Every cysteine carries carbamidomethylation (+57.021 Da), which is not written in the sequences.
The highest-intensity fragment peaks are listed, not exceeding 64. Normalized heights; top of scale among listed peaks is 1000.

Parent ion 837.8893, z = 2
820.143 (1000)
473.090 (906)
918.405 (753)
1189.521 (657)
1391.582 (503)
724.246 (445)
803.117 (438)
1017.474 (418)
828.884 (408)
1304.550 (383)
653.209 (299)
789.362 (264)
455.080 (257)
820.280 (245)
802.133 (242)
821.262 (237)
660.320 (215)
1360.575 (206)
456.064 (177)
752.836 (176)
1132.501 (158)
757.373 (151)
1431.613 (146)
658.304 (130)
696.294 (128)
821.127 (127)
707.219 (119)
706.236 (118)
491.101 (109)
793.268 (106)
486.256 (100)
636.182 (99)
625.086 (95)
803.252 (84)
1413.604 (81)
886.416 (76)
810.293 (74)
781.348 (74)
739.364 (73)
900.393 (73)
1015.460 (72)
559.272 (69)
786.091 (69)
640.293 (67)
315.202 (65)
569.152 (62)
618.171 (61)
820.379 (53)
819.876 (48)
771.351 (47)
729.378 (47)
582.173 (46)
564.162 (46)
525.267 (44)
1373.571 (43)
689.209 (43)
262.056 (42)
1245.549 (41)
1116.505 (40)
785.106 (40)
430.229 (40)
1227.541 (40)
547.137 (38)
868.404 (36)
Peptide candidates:
#1 LGISDGDVEETEDAPK - 99%
PTMs: none
Calculated mass: 1673.7632 Da
Mass error: +0.5 ppm
Share of listed intensity explained: 50%
Bonds covered: 14 of 15
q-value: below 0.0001
Measured neutral mass: 1673.764 Da
Explained peaks: 315.202: y3, 430.229: y4, 559.272: y5, 660.320: y6, 789.362: y7, 918.405: y8, 1017.474: y9, 1132.501: y10, 1189.521: y11, 1304.550: y12, 1391.582: y13, 696.294: y13^2, 752.836: y14^2, 781.348: y15^2, 486.256: b5, 658.304: b7, 757.373: b8, 886.416: b9, 1015.460: b10, 1116.505: b11, 1245.549: b12, 1360.575: b13, 1431.613: b14, 771.351: y7-18, 900.393: y8-18, 1373.571: y13-18, 525.267: b6-18, 640.293: b7-18, 739.364: b8-18, 868.404: b9-18, 1227.541: b12-18, 1413.604: b14-18, 729.378: a8, 828.884: precursor-18^2

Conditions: The sample was taken from Staphylococcus aureus. Experimental condition: strain: USA300 JE2; material: cells; medium: tryptic soy agar with 100 mM MgCl2; time: 24 h growth; extract: streptavidin enrichment of probe-labelled proteins. Proteolysis was carried out with trypsin. Peptides were fragmented with CID and the spectra were recorded on LTQ Orbitrap.